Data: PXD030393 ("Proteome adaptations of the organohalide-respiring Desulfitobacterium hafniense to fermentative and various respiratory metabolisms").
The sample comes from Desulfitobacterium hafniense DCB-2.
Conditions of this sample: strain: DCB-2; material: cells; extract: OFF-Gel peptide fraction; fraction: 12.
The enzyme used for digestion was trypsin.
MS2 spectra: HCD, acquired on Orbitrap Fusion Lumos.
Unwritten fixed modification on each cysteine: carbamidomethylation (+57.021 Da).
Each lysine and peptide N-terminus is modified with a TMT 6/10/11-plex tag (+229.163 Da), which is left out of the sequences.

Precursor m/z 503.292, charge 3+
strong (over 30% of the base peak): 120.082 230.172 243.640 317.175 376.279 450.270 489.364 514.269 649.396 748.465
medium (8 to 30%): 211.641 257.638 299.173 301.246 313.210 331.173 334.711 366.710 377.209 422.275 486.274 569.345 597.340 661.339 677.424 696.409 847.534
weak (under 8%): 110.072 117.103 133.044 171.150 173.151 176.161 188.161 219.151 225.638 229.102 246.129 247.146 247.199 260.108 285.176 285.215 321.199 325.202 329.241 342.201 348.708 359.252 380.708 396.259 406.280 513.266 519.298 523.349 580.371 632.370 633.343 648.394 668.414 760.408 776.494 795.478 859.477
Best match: M[Oxidation]HFVVCLK 99%
PTMs: oxidation on M1 | Chemical formula: C63[13C]8H116N14[15N]2O15S2 | Matched intensity: 73% | Bond coverage: 7 of 7 | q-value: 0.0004 | Stretches of unproven order: none
Interpreted peaks: 376.279 y1 +K, 489.364 y2 +L, 649.396 y3 +C, 325.202 y3 2+, 748.465 y4 +V, 847.534 y5 +V, 377.209 b1 +M[Oxidation], 514.269 b2 +H, 257.638 b2 2+, 661.339 b3 +F, 331.173 b3 2+, 760.408 b4 +V, 380.708 b4 2+, 859.477 b5 +V, 359.252 y1-NH3, 632.370 y3-NH3, 450.270 b2-CH4SO, 597.340 b3-CH4SO, 696.409 b4-CH4SO, 795.478 b5-CH4SO, 486.274 a2, 633.343 a3, 219.151 FV-CO internal, 247.146 FV internal, 260.108 VC internal, 110.072 imm H, 120.082 imm F, 133.044 imm C(cam), 230.172 tag ion